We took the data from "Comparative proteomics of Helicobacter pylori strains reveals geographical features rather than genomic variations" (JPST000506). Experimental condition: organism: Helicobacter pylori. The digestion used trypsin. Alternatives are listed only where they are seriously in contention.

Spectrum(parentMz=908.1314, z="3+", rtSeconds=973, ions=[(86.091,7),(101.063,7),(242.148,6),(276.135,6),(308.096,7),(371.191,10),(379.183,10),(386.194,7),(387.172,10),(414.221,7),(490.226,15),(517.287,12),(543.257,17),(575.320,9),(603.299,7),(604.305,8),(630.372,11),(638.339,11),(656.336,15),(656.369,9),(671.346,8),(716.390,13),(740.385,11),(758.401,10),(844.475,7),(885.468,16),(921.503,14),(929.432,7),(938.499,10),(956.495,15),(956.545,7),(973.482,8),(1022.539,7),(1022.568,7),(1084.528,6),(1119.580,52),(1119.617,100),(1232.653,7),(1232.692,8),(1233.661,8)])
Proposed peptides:
- TALQELTQAQFC[+57.0215]VIPTYQLLQEK (0.90)
Molecular formula: C122H196N30O38S; Theoretical neutral mass: 2721.4048 Da; Mass error: -11.9 ppm; Matched intensity: 49%; Bonds covered: 8 of 22; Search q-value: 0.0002; Source protein: Ribonuclease 3 (rnc, Q9ZLH2); Position in protein: 171-193; Species: Helicobacter pylori
Fragment ions: {"internal LQ": 242.148, "internal QF": 276.135, "internal LQE": 371.191, "internal PTYQ": 490.226, "y5": 630.372, "b6-H2O": 638.339, "b6": 656.369, "b7-NH3": 740.385, "b8": 885.468, "y7": 921.503, "b9-H2O": 938.499, "b9": 956.495, "y8": 1022.539, "y9": 1119.617, "y10": 1232.692}